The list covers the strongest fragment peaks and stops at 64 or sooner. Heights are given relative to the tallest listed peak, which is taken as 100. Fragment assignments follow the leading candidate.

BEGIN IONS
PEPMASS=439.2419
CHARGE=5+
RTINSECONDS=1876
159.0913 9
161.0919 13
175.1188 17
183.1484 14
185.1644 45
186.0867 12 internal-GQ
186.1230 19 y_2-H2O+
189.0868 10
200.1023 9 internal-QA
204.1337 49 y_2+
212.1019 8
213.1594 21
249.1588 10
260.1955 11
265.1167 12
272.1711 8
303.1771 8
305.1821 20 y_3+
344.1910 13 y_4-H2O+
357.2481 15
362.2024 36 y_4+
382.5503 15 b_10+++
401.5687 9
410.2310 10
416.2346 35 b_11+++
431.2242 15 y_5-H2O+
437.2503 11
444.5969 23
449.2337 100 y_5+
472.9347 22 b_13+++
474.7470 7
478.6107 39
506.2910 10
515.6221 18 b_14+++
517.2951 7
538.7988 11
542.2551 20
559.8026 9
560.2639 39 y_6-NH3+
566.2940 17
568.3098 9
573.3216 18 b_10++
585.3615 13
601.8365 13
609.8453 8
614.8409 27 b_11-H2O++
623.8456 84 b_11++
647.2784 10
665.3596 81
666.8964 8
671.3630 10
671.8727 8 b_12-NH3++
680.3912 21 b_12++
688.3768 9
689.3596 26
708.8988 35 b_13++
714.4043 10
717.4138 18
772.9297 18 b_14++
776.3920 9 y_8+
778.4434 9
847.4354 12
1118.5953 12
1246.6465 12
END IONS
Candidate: GIKPILDRHDTIGQAQSGTGK (probable)
Elemental formula: C93H158N30O31 | Calculated mass: 2191.1709 Da | Precursor mass error: +1.0 ppm | Matched intensity: 49% | Backbone bonds with an ion: 9 of 20 | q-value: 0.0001 | Protein match: RNA helicase (TGGT1_250770, A0A125YLG0) | Position in protein: 69-89 | Organism: Toxoplasma gondii

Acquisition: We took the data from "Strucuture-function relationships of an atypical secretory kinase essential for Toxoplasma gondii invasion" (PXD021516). Organism(s): Toxoplasma gondii GT1. Peptides were produced with trypsin as the protease. Instrument = Q Exactive Plus.